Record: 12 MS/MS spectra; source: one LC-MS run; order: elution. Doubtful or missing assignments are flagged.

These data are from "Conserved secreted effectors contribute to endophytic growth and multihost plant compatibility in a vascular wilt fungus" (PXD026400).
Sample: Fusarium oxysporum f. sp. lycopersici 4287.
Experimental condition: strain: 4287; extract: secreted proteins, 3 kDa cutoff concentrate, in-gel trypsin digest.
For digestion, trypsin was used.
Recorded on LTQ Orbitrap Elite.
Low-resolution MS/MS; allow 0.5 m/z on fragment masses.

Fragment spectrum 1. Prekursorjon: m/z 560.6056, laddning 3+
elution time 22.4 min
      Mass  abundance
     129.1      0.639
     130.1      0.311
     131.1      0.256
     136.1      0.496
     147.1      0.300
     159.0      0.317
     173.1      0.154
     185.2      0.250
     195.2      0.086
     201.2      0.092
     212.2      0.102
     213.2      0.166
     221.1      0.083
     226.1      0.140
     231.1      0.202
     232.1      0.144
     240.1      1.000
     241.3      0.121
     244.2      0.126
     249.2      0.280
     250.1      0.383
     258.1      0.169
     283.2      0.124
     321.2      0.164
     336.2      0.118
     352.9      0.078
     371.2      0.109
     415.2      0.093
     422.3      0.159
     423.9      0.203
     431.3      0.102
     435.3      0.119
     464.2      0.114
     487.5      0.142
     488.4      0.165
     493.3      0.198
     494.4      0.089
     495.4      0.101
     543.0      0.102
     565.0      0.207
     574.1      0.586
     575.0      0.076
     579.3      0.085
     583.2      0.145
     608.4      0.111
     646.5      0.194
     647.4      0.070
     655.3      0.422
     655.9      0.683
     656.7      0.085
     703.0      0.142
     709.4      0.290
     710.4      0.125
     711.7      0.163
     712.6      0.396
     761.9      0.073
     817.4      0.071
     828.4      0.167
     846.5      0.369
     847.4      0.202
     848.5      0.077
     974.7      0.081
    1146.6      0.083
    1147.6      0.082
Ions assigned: 147.1 is y1; 250.1 is y2; 321.2 is y3; 422.3 is y4; 493.3 is y5; 608.4 is y6; 709.4 is y7; 846.5 is y8; 423.9 is y8(2+); 1146.6 is y11; 574.1 is y11(2+); 655.3 is y12(2+); 761.9 is y14(2+); 159.0 is b2; 258.1 is b3; 371.2 is b4; 129.1 is y1-18; 646.5 is y12-18(2+); 703.0 is y13-18(2+); 240.1 is b3-18; 817.4 is b8-17; 136.1 is Imm-Y; 494.4 is y5 13C; 710.4 is y7 13C; 847.4 is y8 13C
Top hit: GTVLYGDKHTDATACK (confidence 99%)

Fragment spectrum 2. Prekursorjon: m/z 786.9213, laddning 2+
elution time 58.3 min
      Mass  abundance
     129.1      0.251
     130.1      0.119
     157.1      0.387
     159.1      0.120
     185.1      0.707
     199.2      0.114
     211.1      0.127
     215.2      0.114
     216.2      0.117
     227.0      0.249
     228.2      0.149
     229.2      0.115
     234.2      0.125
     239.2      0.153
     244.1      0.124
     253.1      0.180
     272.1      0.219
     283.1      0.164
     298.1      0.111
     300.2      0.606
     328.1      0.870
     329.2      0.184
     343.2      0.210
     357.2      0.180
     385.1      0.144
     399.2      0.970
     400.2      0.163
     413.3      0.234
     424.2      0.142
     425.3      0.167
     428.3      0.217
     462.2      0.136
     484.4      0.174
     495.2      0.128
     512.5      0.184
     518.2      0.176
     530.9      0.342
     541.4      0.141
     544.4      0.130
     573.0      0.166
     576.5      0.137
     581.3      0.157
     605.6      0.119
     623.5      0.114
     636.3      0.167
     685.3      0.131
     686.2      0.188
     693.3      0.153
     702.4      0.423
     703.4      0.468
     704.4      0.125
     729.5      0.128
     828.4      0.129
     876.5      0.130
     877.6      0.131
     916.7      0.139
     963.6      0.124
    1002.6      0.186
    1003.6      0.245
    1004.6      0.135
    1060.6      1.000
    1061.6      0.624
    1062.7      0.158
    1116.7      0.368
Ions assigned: 234.2 is y2; 462.2 is y4; 576.5 is y5; 876.5 is y8; 963.6 is y9; 1060.6 is y10; 530.9 is y10(2+); 215.2 is b2; 328.1 is b3; 399.2 is b4; 512.5 is b5; 129.1 is y1-18; 216.2 is y2-18; 300.2 is a3; 484.4 is a5; 581.3 is a6; 400.2 is b4 13C; 1061.6 is y10 13C
Top hit: VDIALPSATQNEVSK via the M+1 peak (confidence 99%)

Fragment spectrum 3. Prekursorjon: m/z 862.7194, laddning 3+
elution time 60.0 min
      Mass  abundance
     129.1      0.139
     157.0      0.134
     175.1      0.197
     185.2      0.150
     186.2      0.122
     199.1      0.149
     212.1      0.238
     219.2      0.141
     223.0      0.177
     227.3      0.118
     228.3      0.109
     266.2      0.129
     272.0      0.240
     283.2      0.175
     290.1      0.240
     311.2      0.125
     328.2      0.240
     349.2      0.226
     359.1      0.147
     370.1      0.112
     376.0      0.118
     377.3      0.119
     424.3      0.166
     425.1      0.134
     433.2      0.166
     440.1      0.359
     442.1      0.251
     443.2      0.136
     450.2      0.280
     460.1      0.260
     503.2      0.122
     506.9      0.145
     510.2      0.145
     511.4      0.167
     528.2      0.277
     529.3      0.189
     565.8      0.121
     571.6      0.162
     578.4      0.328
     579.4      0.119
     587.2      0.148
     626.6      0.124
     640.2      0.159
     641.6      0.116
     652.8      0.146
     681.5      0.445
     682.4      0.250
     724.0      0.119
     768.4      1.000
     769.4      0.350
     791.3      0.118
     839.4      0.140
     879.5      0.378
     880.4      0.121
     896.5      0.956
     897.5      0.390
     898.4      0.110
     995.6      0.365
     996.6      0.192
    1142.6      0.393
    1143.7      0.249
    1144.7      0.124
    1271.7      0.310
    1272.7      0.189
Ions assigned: 578.4 is y6; 681.5 is y7; 768.4 is y8; 896.5 is y9; 995.6 is y10; 1142.6 is y11; 1271.7 is y12; 791.3 is y15(2+); 290.1 is b3; 377.3 is b4; 359.1 is b4-18; 460.1 is b5-18; 175.1 is b2 or y1; 349.2 is y3 or a4; 450.2 is y4 or a5; 579.4 is y6 13C; 682.4 is y7 13C; 769.4 is y8 13C; 897.5 is y9 13C; 996.6 is y10 13C; 1143.7 is y11 13C; 1272.7 is y12 13C
Top hit: SSDSTPSTGNAPNVEFVQSCGATSSR (confidence 99%)

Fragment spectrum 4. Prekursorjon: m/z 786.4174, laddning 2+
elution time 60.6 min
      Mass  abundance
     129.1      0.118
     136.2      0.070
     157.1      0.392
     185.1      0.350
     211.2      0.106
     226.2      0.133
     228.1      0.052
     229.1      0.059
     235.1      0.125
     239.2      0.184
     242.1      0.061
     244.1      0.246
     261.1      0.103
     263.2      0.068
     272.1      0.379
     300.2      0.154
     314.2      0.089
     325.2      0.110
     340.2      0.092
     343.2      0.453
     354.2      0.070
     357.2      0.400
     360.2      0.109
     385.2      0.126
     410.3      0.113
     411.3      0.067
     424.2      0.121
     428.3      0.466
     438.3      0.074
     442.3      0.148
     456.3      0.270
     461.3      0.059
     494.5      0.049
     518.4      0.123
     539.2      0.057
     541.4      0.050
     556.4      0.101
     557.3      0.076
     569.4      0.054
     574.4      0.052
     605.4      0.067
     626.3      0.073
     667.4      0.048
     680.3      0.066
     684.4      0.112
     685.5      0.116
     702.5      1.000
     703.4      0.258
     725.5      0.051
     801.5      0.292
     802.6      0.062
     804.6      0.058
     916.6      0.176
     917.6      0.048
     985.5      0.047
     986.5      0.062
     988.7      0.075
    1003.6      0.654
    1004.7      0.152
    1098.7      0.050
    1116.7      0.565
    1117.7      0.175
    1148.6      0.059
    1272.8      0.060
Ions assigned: 261.1 is y2; 360.2 is y3; 461.3 is y4; 518.4 is y5; 605.4 is y6; 702.5 is y7; 801.5 is y8; 916.6 is y9; 1003.6 is y10; 1116.7 is y11; 1272.8 is y13; 185.1 is b2; 300.2 is b3; 357.2 is b4; 456.3 is b5; 569.4 is b6; 129.1 is y1-18; 244.1 is y2-17; 684.4 is y7-18; 985.5 is y10-18; 986.5 is y10-17; 1098.7 is y11-18; 340.2 is b4-17; 438.3 is b5-18; 157.1 is a2; 272.1 is a3; 428.3 is a5; 541.4 is a6; 685.5 is y7-17 or y14-18(2+); 703.4 is y7 13C; 802.6 is y8 13C; 917.6 is y9 13C; 1004.7 is y10 13C; 1117.7 is y11 13C
Top hit: ALDGVISN(+0.98)VPSGTVNK (confidence 98%)

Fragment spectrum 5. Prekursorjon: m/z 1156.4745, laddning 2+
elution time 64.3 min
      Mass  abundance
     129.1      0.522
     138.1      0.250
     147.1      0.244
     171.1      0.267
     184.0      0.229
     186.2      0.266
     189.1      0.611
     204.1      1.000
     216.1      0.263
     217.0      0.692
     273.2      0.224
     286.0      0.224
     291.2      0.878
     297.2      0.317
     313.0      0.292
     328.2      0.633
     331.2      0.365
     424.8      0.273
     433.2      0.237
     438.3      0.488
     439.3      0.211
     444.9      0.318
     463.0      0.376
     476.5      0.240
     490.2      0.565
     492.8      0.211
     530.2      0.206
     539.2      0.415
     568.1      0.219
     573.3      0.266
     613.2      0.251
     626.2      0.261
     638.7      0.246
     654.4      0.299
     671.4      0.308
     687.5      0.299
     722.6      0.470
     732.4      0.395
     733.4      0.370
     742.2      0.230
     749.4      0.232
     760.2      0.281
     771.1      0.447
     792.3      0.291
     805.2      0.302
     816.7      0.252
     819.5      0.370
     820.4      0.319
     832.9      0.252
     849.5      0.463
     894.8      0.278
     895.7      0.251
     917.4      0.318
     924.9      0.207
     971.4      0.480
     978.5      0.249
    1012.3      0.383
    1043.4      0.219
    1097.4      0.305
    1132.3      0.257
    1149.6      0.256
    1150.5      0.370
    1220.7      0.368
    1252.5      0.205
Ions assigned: 147.1 is y1; 204.1 is y2; 291.2 is y3; 438.3 is y4; 732.4 is y6; 819.5 is y7; 1149.6 is y10; 1220.7 is y11; 217.0 is b2; 129.1 is y1-18; 186.2 is y2-18; 273.2 is y3-18; 760.2 is b7-17; 189.1 is a2; 749.4 is a7
Top hit: SEVSQDMDAQANTDSMYFSGK via the M+1 peak (confidence 80%); SEVSQ(+0.98)DMDAQANTDSMYFSGK (confidence 10%); SEVSQDMDAQ(+0.98)ANTDSMYFSGK (confidence 5%)
The 1 Da shift has two readings: isotope or deamidation.

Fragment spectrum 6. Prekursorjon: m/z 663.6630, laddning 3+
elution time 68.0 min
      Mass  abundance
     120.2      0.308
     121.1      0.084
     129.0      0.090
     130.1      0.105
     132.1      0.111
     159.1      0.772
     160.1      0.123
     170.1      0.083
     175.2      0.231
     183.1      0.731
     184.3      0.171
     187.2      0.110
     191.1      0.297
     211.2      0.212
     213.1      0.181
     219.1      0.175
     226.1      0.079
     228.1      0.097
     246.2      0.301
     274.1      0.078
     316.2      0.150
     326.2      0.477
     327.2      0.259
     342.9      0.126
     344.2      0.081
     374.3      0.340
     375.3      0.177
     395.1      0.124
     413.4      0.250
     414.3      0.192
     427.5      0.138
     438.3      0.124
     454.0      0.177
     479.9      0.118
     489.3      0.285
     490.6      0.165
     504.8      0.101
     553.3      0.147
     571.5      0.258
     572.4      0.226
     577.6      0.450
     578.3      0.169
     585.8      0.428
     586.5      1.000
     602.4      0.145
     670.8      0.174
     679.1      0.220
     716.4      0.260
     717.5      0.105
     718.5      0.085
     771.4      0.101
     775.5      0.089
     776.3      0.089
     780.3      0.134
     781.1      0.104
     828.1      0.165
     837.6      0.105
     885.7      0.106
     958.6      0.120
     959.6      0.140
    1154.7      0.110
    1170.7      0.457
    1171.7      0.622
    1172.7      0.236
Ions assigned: 175.2 is y1; 246.2 is y2; 374.3 is y3; 489.3 is y4; 602.4 is y5; 716.4 is y6; 958.6 is y8; 479.9 is y8(2+); 1170.7 is y10; 585.8 is y10(2+); 679.1 is y11(2+); 219.1 is b2; 316.2 is b3; 191.1 is a2; 120.2 is Imm-F; 159.1 is Imm-W; 717.5 is y6 13C
Top hit: FAPLDSWPDNQNLDKAR via the M+2 peak (confidence 85%); FAPLDSWPDN(+0.98)QNLDKAR via the M+1 peak (confidence 5%); FAPLDSWPDNQN(+0.98)LDKAR via the M+1 peak (confidence 5%)
The 1 Da shift has two readings: isotope or deamidation.

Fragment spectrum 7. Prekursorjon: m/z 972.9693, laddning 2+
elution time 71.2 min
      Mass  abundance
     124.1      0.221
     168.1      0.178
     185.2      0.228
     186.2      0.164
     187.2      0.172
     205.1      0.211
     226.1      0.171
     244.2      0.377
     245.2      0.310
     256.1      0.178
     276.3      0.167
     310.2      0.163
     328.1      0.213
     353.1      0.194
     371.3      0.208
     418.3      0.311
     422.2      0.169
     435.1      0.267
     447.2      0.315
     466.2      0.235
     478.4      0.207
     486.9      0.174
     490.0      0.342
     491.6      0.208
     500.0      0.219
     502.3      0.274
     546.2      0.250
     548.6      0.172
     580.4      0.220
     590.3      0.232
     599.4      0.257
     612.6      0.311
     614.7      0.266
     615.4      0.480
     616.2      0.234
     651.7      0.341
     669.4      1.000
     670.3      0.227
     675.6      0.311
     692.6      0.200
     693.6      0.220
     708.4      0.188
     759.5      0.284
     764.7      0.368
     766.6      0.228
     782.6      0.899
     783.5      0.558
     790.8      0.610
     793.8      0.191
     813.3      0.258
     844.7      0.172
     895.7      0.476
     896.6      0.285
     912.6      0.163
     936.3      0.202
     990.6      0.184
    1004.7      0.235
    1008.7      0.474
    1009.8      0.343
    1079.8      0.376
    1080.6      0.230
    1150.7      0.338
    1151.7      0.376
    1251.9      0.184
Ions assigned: 418.3 is y4; 612.6 is y6; 669.4 is y7; 782.6 is y8; 895.7 is y9; 1008.7 is y10; 1079.8 is y11; 1150.7 is y12; 1251.9 is y13; 813.3 is y16(2+); 205.1 is b2; 435.1 is b4; 936.3 is b9; 546.2 is b5-18; 187.2 is b2-18 or y2-17; 670.3 is y7 13C; 783.5 is y8 13C; 896.6 is y9 13C; 1009.8 is y10 13C
Top hit: GM(+15.99)DDEETAALIIGGHTLGK via the M+1 peak (confidence 99%)

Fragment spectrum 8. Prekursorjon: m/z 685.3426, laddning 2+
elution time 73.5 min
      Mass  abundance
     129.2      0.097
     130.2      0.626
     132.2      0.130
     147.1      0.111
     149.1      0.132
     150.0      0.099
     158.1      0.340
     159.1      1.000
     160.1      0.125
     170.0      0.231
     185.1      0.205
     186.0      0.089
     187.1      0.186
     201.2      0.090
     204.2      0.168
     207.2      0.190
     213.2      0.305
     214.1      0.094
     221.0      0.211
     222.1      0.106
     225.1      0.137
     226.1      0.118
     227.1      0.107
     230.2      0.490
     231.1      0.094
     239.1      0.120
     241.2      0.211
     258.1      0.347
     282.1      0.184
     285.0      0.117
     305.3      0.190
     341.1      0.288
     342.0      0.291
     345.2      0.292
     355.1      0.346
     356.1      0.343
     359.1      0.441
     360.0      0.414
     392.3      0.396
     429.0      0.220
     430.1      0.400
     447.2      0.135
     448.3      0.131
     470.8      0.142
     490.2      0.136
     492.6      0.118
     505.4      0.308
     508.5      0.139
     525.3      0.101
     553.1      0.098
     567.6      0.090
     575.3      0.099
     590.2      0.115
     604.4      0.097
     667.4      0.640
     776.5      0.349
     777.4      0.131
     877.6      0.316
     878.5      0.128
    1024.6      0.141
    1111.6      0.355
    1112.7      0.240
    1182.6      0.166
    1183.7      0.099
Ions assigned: 147.1 is y1; 204.2 is y2; 305.3 is y3; 392.3 is y4; 505.4 is y5; 604.4 is y6; 776.5 is y8; 877.6 is y9; 1024.6 is y10; 1111.6 is y11; 1182.6 is y12; 258.1 is b2; 345.2 is b3; 129.2 is y1-18; 130.2 is y1-17; 575.3 is b5-18; 230.2 is a2; 777.4 is y8 13C; 878.5 is y9 13C; 1112.7 is y11 13C; 1183.7 is y12 13C
Top hit: WASFTGDVLSTGK via the M+1 peak (confidence 99%)

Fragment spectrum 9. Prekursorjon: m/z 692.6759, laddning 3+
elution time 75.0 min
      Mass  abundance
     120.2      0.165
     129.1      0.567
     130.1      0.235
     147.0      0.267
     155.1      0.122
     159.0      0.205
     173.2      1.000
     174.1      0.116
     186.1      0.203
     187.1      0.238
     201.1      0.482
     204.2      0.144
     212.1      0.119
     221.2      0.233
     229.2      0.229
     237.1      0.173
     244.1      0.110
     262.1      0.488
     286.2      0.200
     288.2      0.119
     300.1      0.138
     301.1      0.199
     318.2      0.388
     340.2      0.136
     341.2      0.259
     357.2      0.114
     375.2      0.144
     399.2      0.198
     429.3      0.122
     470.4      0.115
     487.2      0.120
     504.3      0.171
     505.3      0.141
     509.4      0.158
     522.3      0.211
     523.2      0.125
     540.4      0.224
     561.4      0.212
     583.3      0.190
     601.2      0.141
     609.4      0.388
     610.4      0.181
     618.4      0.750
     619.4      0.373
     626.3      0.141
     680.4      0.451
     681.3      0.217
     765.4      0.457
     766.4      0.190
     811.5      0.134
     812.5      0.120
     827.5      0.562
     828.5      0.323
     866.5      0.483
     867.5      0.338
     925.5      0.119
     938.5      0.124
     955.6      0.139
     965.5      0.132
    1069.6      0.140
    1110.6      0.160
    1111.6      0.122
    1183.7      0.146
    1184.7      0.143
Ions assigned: 204.2 is y2; 318.2 is y3; 504.3 is y4; 561.4 is y5; 618.4 is y6; 765.4 is y7; 866.5 is y8; 965.5 is y9; 680.4 is b7; 811.5 is b8; 1110.6 is b11; 129.1 is y1-18; 186.1 is b2 or y2-18; 120.2 is Imm-F; 159.0 is Imm-W; 619.4 is y6 13C; 681.3 is b7 13C; 766.4 is y7 13C; 867.5 is y8 13C; 1111.6 is b11 13C
Top hit: GKPDQPGMLGEVTFGGWNGK via the M+1 peak (confidence 95%); GKPDQ(+0.98)PGMLGEVTFGGWNGK (confidence 5%)
The 1 Da shift has two readings: isotope or deamidation.

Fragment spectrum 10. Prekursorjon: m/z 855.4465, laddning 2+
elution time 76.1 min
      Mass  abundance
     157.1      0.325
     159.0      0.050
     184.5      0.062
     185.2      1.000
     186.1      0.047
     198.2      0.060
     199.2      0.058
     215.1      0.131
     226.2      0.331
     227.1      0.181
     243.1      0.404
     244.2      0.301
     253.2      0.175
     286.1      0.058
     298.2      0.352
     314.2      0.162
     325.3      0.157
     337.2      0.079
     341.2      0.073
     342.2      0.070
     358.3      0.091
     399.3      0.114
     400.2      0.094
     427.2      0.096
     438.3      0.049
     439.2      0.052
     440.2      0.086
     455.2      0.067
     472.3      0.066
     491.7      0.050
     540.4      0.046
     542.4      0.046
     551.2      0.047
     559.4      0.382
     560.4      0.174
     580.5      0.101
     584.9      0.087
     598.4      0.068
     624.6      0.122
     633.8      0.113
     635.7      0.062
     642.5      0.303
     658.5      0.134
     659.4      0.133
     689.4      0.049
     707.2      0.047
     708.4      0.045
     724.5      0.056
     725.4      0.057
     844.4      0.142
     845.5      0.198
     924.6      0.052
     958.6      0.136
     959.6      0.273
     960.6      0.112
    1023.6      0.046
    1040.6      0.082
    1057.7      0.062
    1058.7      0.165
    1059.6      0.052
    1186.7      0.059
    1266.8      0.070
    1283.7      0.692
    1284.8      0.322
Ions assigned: 358.3 is y3; 472.3 is y4; 559.4 is y5; 658.5 is y6; 844.4 is y7; 959.6 is y8; 1058.7 is y9; 1186.7 is y10; 1283.7 is y11; 642.5 is y11(2+); 185.2 is b2; 298.2 is b3; 427.2 is b4; 226.2 is y2-18; 341.2 is y3-17; 455.2 is y4-17; 542.4 is y5-17; 1040.6 is y9-18; 584.9 is y10-18(2+); 1266.8 is y11-17; 157.1 is a2; 399.3 is a4; 624.6 is a6; 159.0 is Imm-W; 560.4 is y5 13C; 960.6 is y8 13C; 1059.6 is y9 13C; 1284.8 is y11 13C
Top hit: IALEPQVN(+0.98)WVSNNPK (confidence 70%); IALEPQ(+0.98)VNWVSNNPK (confidence 25%)
The doubt is over which residue is modified.

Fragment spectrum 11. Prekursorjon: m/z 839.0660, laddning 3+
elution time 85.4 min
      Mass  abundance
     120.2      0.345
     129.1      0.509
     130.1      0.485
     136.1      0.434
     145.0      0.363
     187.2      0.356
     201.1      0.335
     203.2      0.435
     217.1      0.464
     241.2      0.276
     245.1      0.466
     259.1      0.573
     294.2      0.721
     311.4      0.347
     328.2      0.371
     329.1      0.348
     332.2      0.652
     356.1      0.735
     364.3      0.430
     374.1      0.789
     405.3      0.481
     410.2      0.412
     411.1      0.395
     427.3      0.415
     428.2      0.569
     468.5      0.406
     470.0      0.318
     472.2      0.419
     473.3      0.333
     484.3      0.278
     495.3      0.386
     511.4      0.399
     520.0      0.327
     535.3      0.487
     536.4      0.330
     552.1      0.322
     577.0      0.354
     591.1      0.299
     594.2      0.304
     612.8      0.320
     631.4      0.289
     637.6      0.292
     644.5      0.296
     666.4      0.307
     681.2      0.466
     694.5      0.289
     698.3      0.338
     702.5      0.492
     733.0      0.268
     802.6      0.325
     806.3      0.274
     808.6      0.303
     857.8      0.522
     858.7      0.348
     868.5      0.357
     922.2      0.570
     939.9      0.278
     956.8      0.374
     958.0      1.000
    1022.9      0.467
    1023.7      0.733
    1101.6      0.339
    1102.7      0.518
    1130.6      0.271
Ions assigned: 294.2 is y2; 802.6 is y6; 1101.6 is y9; 468.5 is y12(3+); 1022.9 is y17(2+); 145.0 is b2; 259.1 is b3; 472.2 is b5; 857.8 is b16(2+); 129.1 is y1-18; 241.2 is b3-18; 120.2 is Imm-F; 136.1 is Imm-Y
Top hit: SGNNVMAEYFTSLGKNHELQ(+0.98)FK (confidence 50%); SGNNVMAEYFTSLGKN(+0.98)HELQFK (confidence 20%); SGNN(+0.98)VMAEYFTSLGKNHELQFK (confidence 10%)
The doubt is over which residue is modified.

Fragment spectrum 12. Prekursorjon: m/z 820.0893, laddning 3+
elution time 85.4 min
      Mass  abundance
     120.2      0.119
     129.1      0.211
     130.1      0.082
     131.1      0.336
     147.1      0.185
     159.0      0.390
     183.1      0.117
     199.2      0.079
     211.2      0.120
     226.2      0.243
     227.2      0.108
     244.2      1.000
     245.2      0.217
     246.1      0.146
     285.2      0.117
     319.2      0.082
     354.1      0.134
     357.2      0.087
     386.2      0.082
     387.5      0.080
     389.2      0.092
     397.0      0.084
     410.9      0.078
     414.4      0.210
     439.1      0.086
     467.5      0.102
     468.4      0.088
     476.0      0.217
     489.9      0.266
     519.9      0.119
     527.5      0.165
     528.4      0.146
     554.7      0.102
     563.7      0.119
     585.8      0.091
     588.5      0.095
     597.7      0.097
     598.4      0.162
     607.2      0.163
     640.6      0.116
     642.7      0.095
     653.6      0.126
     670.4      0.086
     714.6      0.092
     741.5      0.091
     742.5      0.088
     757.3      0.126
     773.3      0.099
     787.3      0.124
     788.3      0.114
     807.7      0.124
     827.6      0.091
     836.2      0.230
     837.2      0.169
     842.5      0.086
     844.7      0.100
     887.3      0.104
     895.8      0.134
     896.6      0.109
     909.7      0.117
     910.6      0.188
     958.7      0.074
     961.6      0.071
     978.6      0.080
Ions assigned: 147.1 is y1; 244.2 is y2; 357.2 is y3; 414.4 is y4; 527.5 is y5; 640.6 is y6; 844.7 is y8; 958.7 is y9; 159.0 is b2; 978.6 is b9; 489.9 is b9(2+); 642.7 is b12(2+); 807.7 is b15(2+); 836.2 is b16(2+); 909.7 is b17(2+); 129.1 is y1-18; 226.2 is y2-18; 131.1 is a2; 120.2 is Imm-F
Top hit: SASPIHFTHFSASENGFLLGLPK via the M+1 peak (confidence 65%); SASPIHFTHFSASEN(+0.98)GFLLGLPK (confidence 35%)
The 1 Da shift has two readings: isotope or deamidation.